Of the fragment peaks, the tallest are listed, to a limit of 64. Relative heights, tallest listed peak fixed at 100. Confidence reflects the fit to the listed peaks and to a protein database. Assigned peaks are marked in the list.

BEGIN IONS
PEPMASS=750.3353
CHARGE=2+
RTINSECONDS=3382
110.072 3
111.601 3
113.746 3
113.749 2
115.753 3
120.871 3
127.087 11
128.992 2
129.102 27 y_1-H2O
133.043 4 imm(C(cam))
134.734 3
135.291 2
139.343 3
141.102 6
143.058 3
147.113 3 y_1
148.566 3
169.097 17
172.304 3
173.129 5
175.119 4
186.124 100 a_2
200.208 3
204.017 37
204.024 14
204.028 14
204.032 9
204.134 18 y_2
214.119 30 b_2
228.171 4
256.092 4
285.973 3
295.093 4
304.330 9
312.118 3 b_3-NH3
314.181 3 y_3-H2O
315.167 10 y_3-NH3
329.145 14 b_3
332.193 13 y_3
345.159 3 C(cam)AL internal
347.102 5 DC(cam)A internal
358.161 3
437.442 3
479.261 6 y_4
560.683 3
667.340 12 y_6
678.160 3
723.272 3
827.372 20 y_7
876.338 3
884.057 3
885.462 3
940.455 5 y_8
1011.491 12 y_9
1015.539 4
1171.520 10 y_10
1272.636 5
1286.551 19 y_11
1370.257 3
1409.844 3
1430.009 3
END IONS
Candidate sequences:
  NVDC(cam)ALC(cam)STFQGK (high, 99%)
PTMs: carbamidomethylation on C4 and carbamidomethylation on C7; Formula: C61H98N18O22S2; Precursor mass error: +1.1 ppm; Share of listed intensity explained: 59%; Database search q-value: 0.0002; Stretches of unproven order: N1-V2, S8-T9

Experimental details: Enzymatic digestion was performed using trypsin. Acquisition instrument: Q Exactive.